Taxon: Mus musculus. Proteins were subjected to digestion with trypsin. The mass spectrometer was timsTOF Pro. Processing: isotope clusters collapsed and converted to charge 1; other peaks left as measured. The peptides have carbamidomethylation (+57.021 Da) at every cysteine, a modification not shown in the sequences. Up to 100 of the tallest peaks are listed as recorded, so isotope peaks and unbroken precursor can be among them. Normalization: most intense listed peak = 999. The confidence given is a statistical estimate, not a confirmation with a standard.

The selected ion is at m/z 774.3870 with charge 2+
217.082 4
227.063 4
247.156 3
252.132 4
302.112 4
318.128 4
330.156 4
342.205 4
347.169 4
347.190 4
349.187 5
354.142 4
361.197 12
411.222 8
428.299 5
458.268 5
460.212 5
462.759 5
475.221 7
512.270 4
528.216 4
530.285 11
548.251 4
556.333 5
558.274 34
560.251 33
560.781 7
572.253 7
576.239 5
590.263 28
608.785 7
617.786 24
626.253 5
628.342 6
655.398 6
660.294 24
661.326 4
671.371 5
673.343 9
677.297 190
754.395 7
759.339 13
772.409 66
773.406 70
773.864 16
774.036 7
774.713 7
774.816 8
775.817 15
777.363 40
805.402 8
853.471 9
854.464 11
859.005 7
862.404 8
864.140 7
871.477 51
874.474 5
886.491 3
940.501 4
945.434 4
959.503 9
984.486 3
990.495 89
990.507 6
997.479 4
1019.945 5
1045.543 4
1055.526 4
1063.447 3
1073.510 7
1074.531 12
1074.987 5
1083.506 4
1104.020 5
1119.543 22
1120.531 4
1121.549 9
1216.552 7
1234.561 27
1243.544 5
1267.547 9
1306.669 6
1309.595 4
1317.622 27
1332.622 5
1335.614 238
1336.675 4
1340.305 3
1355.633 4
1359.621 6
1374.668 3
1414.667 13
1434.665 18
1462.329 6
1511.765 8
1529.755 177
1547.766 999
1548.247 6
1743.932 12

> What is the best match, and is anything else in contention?
#1 LVTDEK[hydroxyisobutyryl]VSDNWR: high, 90%

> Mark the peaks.
y(2) (361.197); b(4)-H2O (411.222); b(5) (558.274); internal-TDEK[hydroxyisobutyryl] (560.251); y(4)-H2O (572.253); y(4) (590.263); y(9)-H2O^2+ (608.785); y(9)^2+ (617.786); y(5) (677.297); b(6)-H2O (754.395); y(6)-NH3 (759.339); b(6) (772.409); b(7)-H2O (853.471); b(7) (871.477); b(8)-H2O (940.501); y(7) (990.495); b(9)-H2O (1055.526); y(8) (1119.543); y(9)-H2O (1216.552); y(9) (1234.561); y(10)-H2O (1317.622); y(10) (1335.614); b(11)-H2O (1355.633); y(11) (1434.665); precursor (1547.766)

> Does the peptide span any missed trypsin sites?
No.

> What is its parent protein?
Low molecular weight phosphotyrosine protein phosphatase (Acp1, Q9D358), residues 30 to 41.

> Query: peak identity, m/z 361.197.
The signal at m/z 361.197 corresponds to y(2), namely the last 2 residues (WR), charge 1+.

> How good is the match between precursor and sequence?
Theoretical m/z = 774.3886, thus error = -2.1 ppm.